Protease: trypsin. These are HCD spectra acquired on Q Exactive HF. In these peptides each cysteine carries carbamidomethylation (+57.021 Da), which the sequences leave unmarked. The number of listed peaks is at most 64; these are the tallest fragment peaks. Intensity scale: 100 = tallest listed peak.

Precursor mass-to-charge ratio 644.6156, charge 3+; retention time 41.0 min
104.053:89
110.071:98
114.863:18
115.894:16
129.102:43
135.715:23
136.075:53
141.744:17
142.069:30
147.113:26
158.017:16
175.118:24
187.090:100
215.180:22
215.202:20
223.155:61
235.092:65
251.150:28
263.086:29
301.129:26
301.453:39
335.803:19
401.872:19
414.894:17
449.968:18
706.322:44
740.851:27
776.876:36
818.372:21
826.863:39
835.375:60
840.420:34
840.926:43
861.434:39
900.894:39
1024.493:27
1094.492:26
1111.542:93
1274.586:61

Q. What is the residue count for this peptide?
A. A total of 16 residues.

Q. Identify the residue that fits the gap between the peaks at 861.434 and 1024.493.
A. For a gap of 163.059, the match is tyrosine (Y), with residue mass 163.063.

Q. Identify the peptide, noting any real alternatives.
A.
* MMNGSHYSYSENRVEK | very high, 99%

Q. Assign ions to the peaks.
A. imm(M) at 104.053 | imm(H) at 110.071 | y1-H2O at 129.102 | imm(Y) at 136.075 | y1 at 147.113 | a2 at 235.092 | b2 at 263.086 | int. HY at 301.129 | y11++ at 706.322 | y12-H2O++ at 740.851 | y14-NH3++ at 826.863 | y14++ at 835.375 | y7 at 861.434 | y15++ at 900.894 | y8 at 1024.493 | y9-NH3 at 1094.492 | y9 at 1111.542 | y10 at 1274.586

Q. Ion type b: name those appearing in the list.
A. b2.

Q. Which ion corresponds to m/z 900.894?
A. m/z 900.894 is identified as y15++, representing the last 15 residues (MNGSHYSYSENRVEK), charge 2+.